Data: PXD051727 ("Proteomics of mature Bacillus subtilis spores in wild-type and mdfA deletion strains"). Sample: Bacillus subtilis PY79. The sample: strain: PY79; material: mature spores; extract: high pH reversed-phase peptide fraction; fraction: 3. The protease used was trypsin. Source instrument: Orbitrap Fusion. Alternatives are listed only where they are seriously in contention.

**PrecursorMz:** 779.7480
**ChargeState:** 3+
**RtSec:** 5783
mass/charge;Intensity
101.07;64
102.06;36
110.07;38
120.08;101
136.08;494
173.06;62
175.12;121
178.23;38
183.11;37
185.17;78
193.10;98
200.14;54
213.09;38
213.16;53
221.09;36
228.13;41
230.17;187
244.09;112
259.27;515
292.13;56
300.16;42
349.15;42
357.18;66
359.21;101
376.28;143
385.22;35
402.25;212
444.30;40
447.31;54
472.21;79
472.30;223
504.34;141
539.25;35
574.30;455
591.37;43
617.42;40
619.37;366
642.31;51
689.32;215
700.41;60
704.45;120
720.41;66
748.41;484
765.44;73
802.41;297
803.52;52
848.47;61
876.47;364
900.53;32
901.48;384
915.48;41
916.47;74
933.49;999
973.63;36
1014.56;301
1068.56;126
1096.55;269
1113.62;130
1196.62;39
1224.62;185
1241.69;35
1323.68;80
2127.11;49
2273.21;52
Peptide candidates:
#1 [TMT6plex]-ELFEQGYQVIVLDGDNIR (prob. 99%)
Modifications: a TMT 6/10/11-plex tag on the N-terminus | Chemical formula: C102[13C]4H166N25[15N]O33 | Calculated mass: 2336.2215 Da | Explained intensity: 78% | Cleavages seen: 15 of 17 | Protein match: Probable adenylyl-sulfate kinase (cysC, O34577) | Taxon: Bacillus subtilis | Precursor neutral mass: 2336.222 Da
Peak labels: {"101.07": "imm. Q", "102.06": "imm. E", "120.08": "imm. F", "136.08": "imm. Y", "173.06": "int DG", "175.12": "y1", "185.17": "int VI-CO", "193.10": "int GY-CO", "200.14": "int QV-CO", "213.16": "int VI", "221.09": "int GY", "228.13": "int QV", "230.17": "intact tag", "292.13": "int YQ", "349.15": "int QGY", "359.21": "b1", "385.22": "y3-NH3", "402.25": "y3", "444.30": "a2", "472.30": "b2", "574.30": "y5", "591.37": "a3", "619.37": "b3", "689.32": "y6", "720.41": "a4", "748.41": "b4", "802.41": "y7", "848.47": "a5", "876.47": "b5", "901.48": "y8", "915.48": "b6-H2O", "916.47": "b6-NH3", "933.49": "b6", "1014.56": "y9", "1068.56": "a7", "1096.55": "b7", "1196.62": "a8", "1224.62": "b8", "1241.69": "y11", "1323.68": "b9"}